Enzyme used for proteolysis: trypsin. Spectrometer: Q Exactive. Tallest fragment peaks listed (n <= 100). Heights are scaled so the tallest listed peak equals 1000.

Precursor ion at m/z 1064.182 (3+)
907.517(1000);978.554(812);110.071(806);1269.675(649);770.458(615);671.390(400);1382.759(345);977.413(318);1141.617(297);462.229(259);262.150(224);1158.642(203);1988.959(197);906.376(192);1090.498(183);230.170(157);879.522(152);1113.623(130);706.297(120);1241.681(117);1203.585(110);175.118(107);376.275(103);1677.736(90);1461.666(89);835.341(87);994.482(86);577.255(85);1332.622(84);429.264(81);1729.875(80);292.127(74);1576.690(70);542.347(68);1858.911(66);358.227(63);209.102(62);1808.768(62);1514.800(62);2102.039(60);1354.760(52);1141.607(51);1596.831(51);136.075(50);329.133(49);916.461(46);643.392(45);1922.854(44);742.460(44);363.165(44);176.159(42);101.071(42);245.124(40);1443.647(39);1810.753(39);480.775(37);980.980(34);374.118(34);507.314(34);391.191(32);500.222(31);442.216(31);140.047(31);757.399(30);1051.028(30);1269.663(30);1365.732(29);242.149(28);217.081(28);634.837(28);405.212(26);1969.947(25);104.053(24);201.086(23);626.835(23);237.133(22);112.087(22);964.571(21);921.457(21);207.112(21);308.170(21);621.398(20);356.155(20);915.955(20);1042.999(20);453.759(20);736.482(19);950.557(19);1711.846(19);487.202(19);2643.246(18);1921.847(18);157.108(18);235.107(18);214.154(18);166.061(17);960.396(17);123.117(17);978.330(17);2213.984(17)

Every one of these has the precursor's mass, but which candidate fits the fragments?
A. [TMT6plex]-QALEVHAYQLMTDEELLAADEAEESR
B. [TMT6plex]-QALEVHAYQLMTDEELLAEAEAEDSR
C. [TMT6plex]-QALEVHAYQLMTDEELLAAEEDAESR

Best fit: C

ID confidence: firm, 99%
Ions assigned:
175.118 → y1
262.150 → y2
391.191 → y3
462.229 → y4
577.255 → y5
706.297 → y6
835.341 → y7
906.376 → y8
977.413 → y9
1090.498 → y10
1203.585 → y11
1332.622 → y12
1461.666 → y13
1576.690 → y14
1677.736 → y15
1808.768 → y16
1921.847 → y17
358.227 → b1
429.264 → b2
542.347 → b3
671.390 → b4
770.458 → b5
907.517 → b6
978.554 → b7
1141.617 → b8
1269.675 → b9
1382.759 → b10
757.399 → b11(2+)
1729.875 → b13
1858.911 → b14
994.482 → b15(2+)
1051.028 → b16(2+)
157.108 → y1-H2O
245.124 → y2-NH3
1443.647 → y13-H2O
480.775 → b7-H2O(2+)
1365.732 → b10-NH3
1596.831 → b12-H2O
1711.846 → b13-H2O
1969.947 → b15-H2O
643.392 → a4
742.460 → a5
879.522 → a6
950.557 → a7
1113.623 → a8
1241.681 → a9
1354.760 → a10
201.086 → internal AE
207.112 → internal AY-CO
209.102 → internal HA
214.154 → internal QL-CO
217.081 → internal TD
235.107 → internal AY
237.133 → internal VH
242.149 → internal QL
292.127 → internal YQ
308.170 → internal VHA
363.165 → internal AYQ
374.118 → internal DEE
405.212 → internal YQL
487.202 → internal DEEL
500.222 → internal HAYQ
101.071 → immonium Q
104.053 → immonium M
110.071 → immonium H
112.087 → immonium R-NH3
136.075 → immonium Y
230.170 → tag ion